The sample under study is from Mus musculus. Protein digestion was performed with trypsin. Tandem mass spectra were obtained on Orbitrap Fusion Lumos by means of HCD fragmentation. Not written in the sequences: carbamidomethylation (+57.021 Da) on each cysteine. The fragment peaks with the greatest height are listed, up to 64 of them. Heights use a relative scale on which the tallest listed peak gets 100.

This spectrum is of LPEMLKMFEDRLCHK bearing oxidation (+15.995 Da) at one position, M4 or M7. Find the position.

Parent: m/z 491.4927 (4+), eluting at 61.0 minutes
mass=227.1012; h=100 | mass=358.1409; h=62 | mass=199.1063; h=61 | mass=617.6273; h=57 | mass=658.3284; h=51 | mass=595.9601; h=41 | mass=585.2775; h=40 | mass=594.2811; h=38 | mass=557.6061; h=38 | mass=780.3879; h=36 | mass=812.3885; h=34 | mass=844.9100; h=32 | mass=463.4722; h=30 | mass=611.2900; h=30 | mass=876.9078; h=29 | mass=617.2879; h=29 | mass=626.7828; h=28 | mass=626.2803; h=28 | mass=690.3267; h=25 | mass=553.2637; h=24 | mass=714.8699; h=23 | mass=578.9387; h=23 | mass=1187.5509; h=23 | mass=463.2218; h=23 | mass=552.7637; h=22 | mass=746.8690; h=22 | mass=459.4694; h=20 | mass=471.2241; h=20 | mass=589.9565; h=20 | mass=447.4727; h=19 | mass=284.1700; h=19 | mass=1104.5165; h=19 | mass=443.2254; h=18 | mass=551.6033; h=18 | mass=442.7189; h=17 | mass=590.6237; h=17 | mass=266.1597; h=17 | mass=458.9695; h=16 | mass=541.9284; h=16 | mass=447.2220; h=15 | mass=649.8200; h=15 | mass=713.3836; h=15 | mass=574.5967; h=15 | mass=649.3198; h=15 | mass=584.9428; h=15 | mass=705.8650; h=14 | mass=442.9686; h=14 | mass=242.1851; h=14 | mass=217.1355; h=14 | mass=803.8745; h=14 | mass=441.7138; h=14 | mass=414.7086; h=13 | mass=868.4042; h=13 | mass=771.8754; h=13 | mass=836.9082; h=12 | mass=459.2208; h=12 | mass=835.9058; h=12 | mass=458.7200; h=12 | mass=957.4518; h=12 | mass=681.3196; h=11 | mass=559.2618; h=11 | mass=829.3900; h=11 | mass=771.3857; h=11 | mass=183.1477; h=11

Looking at y9++ at 626.2803, y10++ at 690.3267 and y11++ at 746.8690, the match is with M7, not with M4. Site assignment: M7 (LPEMLKM[+15.9949]FEDRLCHK).

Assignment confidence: 0.99
What each peak is:
ion	m/z
int PEM	358.1409
y14+++ isotope	617.6273
y10-CH4SO++	658.3284
y9-CH4SO++	594.2811
y12-CH4SO++	780.3879
y12++	812.3885
y13-CH4SO++	844.9100
y14++++ isotope	463.4722
y13++	876.9078
y14+++	617.2879
y9++ isotope	626.7828
y9++	626.2803
y10++	690.3267
y8++ isotope	553.2637
y11-CH4SO++	714.8699
y9-CH4SO	1187.5509
y14++++	463.2218
y8++	552.7637
y11++	746.8690
b4	471.2241
y2	284.1700
y8	1104.5165
y2-H2O	266.1597
y12+++	541.9284
y5	713.3836
y13+++	584.9428
y12-NH3++	803.8745
y6++	414.7086
y13-NH3++	868.4042
y7	957.4518
y10-H2O++	681.3196
a2	183.1477